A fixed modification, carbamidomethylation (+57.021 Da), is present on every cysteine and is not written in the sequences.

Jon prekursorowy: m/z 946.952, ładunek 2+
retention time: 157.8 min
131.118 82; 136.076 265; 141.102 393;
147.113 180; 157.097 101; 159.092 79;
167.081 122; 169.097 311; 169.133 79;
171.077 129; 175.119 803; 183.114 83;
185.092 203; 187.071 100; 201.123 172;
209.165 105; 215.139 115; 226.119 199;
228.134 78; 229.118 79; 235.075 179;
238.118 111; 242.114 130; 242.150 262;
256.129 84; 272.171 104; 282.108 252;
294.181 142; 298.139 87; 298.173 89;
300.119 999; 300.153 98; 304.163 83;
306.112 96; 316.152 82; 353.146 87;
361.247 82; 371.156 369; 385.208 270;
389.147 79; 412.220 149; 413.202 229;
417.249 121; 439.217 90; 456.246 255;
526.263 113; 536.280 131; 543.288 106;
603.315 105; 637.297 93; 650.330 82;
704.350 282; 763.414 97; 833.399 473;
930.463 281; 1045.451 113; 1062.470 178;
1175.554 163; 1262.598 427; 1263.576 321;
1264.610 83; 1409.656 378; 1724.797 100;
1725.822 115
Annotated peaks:
- 141.102: a2
- 169.097: b2
- 175.119: y1
- 228.134: a3
- 238.118: b3-H2O
- 256.129: b3
- 282.108: int. PSD-H2O
- 298.139: int. SDL-H2O
- 300.119: int. PSD
- 300.153: int. GEL
- 304.163: y2
- 316.152: int. SDL
- 353.146: b4-H2O
- 371.156: b4
- 413.202: int. PSDL
- 417.249: y3
- 603.315: y5
- 704.350: y6
- 833.399: y7
- 1045.451: y9-NH3
- 1062.470: y9
- 1175.554: y10
- 1262.598: y11
- 1409.656: y12
- 1724.797: y15
Sequences that fit:
- APSDLFSLNDETGELER (99%)
Modified residues: none; Theoretical neutral mass: 1891.8800 Da; Share of listed intensity explained: 54%; Protein match: Flagellar radial spoke protein 4 (RSP4, Q01656); Protein positions: 285-301; Taxon: Chlamydomonas reinhardtii; Measured neutral mass: 1891.889 Da; Cleavage: one end was not made by the enzyme; Residues the ladder does not order: A1-P2, N9-D10, G13-E14

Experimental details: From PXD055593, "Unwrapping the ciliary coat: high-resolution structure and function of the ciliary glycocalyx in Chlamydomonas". The origin of the sample is Chlamydomonas reinhardtii. The study characterises the ciliary glycocalyx of Chlamydomonas reinhardtii, whose main component is the mucin-like glycoprotein FMG1B, using cryo-EM, cryo-ET and proteomics, and compares wild type with fmg1b and fmg1a-fmg1b mutants. The runs deposited here are in-source CID LC-MS/MS analyses of isolated cilia from the wild-type strain, used to identify N-glycosites of FMG1B. Sample conditions: strain: M32; genotype: wild type; material: isolated cilia. The digesting enzyme was trypsin. Instrument: Q Exactive HF, HCD.